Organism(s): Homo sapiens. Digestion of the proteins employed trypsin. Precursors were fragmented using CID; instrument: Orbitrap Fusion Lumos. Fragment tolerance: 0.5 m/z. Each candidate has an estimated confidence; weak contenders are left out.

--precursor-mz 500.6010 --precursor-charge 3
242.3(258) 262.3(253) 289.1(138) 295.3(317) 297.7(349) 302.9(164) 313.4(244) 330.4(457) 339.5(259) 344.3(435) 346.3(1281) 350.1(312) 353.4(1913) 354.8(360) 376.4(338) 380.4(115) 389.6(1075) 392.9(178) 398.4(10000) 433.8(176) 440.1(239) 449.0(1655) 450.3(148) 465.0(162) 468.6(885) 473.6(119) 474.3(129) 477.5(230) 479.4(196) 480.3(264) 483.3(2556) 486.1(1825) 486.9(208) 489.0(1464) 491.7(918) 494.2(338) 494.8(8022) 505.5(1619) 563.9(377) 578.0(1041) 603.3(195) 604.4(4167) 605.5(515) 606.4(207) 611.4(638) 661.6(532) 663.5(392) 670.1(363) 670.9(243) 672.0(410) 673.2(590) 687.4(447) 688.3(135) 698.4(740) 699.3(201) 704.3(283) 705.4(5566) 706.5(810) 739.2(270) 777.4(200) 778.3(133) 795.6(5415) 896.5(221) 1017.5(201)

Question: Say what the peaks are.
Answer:
mz,ion
346.3,y_3
483.3,y_4
242.3,y_4^2
611.4,y_5
698.4,y_6
795.6,y_7
398.4,y_7^2
896.5,y_8
449.0,y_8^2
376.4,b_1
505.5,b_2
604.4,b_3
705.4,b_4
353.4,b_4^2
1017.5,b_7
578.0,b_8^2
663.5,b_10^2
687.4,b_4-H2O
389.6,y_7-H2O^2 or y_7-NH3^2
494.8,p-H2O^3
605.5,b_3 M+1
688.3,b_4-H2O M+1
699.3,y_6 M+1
706.5,b_4 M+1

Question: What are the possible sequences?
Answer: (tmtpro)-AEVTPSQHGNR (prob. 99%)